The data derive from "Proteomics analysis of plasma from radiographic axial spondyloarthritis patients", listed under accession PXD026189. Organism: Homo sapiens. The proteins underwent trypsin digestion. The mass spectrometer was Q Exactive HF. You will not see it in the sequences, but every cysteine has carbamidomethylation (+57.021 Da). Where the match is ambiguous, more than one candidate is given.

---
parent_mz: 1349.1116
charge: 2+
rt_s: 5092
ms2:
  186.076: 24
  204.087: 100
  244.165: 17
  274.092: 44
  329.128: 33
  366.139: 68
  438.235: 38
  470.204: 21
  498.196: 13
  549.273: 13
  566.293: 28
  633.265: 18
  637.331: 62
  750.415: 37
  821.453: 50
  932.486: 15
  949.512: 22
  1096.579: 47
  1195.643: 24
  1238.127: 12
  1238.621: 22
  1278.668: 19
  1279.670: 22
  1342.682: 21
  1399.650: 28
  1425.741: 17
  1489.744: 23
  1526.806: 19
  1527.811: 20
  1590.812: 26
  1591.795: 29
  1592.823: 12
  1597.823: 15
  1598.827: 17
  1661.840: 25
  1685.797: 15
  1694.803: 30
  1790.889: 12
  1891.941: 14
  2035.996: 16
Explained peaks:
mz,ion
438.24,y3
566.29,y4
637.33,y5
750.42,y6
821.45,y7
949.51,y8
1096.58,y9
1195.64,y10
1342.68,y11
1489.74,y12
1590.81,y13
1661.84,y14
1790.89,y15
1891.94,y16
2036.00,y18
498.20,b5
549.27,y4-NH3
932.49,y8-NH3
1526.81,y13-CH4SO
470.20,a5
1527.81,y13-CH4SO iso1
Assignment: YYGGGYGSTQ[+0.9840]ATFM[+15.9949]VFQALAQYQK isolated at M+1
Confidence: 90%
Alternatives: none found
Modifications: deamidation on Q10 and oxidation on M14
Elemental formula: C124H174N28O38S
Calculated monoisotopic mass: 2695.2265 Da
Share of listed intensity explained: 50%
Cleavages seen: 16 of 23
Observed mass: 2696.209 Da (M+1 peak)
Order taken from the database: Y1-G5, G7-S8, Y22-K24